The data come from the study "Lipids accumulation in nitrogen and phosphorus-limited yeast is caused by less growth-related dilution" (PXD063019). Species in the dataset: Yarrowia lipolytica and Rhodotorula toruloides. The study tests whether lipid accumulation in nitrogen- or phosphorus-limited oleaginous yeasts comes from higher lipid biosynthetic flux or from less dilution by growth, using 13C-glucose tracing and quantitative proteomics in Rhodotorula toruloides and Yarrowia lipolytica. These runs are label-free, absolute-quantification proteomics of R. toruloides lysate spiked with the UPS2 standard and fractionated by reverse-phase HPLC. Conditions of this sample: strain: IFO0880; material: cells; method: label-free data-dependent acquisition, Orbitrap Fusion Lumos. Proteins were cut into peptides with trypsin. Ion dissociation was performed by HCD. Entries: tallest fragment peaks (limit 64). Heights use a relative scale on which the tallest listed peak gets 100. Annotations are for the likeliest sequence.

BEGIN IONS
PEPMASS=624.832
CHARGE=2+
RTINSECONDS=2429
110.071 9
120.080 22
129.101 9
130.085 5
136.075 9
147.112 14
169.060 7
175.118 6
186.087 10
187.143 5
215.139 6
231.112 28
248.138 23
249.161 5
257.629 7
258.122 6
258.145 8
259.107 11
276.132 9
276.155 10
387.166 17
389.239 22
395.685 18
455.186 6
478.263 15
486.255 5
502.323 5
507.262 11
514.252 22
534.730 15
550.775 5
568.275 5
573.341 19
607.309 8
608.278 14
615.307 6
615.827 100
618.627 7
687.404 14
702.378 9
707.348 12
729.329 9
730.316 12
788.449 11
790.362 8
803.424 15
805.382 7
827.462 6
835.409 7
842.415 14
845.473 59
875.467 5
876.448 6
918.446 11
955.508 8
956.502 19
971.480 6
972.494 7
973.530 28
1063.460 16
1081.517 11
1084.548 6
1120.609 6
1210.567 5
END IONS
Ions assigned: 120.080 [immonium F], 129.101 [y1-H2O], 130.085 [y1-NH3], 147.112 [y1], 186.087 [internal QG], 248.138 [a2], 258.122 [b2-H2O], 258.145 [y2-H2O], 259.107 [b2-NH3], 276.132 [b2], 276.155 [y2], 387.166 [b3-NH3], 389.239 [y3], 478.263 [y9-H2O^2], 502.323 [y4], 615.827 [precursor-H2O^2], 687.404 [y6], 729.329 [b7-H2O], 730.316 [b7-NH3], 788.449 [y7], 827.462 [y8-H2O], 842.415 [b8-H2O], 845.473 [y8], 973.530 [y9], 1084.548 [b10-H2O]
Leading candidate: QFQGTNAIIEK - 0.99
Modifications: none | Elemental formula: C55H89N15O18 | Calculated mass: 1247.6510 Da | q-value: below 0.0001 | From protein: Nuclear transport factor 2 (FGENESH: predicted gene_7.145, A0A061B070) | Organism: Rhodotorula toruloides | Neutral mass: 1247.649 Da | Specificity: one end was not made by the enzyme